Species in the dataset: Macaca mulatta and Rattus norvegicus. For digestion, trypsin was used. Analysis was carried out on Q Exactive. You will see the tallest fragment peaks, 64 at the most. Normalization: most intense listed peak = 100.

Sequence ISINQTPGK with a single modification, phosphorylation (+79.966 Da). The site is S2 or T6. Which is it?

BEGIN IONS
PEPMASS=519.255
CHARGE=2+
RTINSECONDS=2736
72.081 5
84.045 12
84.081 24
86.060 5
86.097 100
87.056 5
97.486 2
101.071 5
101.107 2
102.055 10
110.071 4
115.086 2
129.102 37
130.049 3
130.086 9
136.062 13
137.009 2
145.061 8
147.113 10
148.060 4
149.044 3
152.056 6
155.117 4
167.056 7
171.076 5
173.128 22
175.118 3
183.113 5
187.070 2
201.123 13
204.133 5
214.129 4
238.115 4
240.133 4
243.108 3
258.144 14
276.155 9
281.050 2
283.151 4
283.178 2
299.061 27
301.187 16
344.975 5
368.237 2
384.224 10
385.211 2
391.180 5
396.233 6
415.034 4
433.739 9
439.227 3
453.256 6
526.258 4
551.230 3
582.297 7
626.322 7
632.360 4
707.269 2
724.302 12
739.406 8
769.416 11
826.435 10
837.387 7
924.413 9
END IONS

The evidence from b2 at 201.123, y6 at 724.302 and y7 at 837.387 fits T6 and not S2. The modification is assigned to T6: ISINQT[Phospho]PGK.

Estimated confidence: 0.99
Matched peaks: {"Imm-Q-NH3": 84.045, "Imm-K-NH3": 84.081, "Imm-L/I": 86.097, "Imm-N": 87.056, "Imm-Q": 101.071, "Imm-K": 101.107, "y1-H2O": 129.102, "y1-NH3": 130.086, "y1": 147.113, "a2": 173.128, "b2-H2O": 183.113, "b2": 201.123, "y2": 204.133, "internal-NQ": 243.108, "y3-H2O": 283.178, "y3": 301.187, "y4-H3PO4": 384.224, "y6-H3PO4": 626.322, "y6-NH3": 707.269, "y6": 724.302, "y7-H3PO4": 739.406, "y8-H3PO4": 826.435, "y7": 837.387, "y8": 924.413}